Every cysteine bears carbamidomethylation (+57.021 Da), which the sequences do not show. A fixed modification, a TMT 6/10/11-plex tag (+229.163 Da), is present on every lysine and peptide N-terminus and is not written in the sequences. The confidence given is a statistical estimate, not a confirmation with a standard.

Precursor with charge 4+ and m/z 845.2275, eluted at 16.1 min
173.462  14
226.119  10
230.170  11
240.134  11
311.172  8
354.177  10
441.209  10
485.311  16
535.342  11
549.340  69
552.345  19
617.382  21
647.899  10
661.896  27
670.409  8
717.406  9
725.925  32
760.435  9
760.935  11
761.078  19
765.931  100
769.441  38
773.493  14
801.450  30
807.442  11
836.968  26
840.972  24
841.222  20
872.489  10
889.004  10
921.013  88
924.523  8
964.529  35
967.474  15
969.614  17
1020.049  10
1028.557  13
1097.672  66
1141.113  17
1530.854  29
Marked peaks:
617.382 → y4
552.345 → y6²⁺ +EK
717.406 → y10²⁺
1530.854 → y11 +P
765.931 → y11²⁺
801.450 → y12²⁺ +A
836.968 → y13²⁺ +A
872.489 → y14²⁺ +A
921.013 → y15²⁺ +P
964.529 → y16²⁺ +S
1028.557 → y17²⁺ +Q
1141.113 → y19²⁺ +PQ
761.078 → y19³⁺
773.493 → b3 +DKA
969.614 → b5 +PV
485.311 → b5²⁺
1097.672 → b6 +Q
549.340 → b6²⁺
661.896 → b8²⁺ +PQ
725.925 → b9²⁺ +Q
769.441 → b10²⁺ +S
889.004 → b13²⁺ +PAA
924.523 → b14²⁺ +A
1020.049 → y17-NH3²⁺
760.435 → b10-H2O²⁺
760.935 → b10-NH3²⁺
840.972 → precursor-NH3⁴⁺
226.119 → QP internal
240.134 → PAA internal
311.172 → PAAA internal
354.177 → QPQ internal
441.209 → PQQS internal
230.170 → cleaved tag
841.222 → precursor-NH3⁴⁺+i
Sequence: DKAPVQPQQSPAAAPGGTDEKPSGK
Posterior probability: 0.99
Elemental formula: C136[13C]16H249N35[15N]4O46
Monoisotopic mass: 3376.8762 Da
Precursor error: +1.4 ppm
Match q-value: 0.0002
Protein match: 26S proteasome non-ATPase regulatory subunit 2 (PSMD2, Q13200)
Precursor neutral mass: 3376.881 Da

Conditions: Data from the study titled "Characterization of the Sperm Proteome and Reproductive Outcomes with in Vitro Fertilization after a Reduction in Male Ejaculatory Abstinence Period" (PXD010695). The sample was sourced from Homo sapiens. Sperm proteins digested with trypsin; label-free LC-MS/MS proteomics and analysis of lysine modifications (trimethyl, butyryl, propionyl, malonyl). Sample details: material: sperm from semen; clinical group: normal. Digestion of the proteins employed trypsin. MS2 spectra: HCD, acquired on Orbitrap Fusion.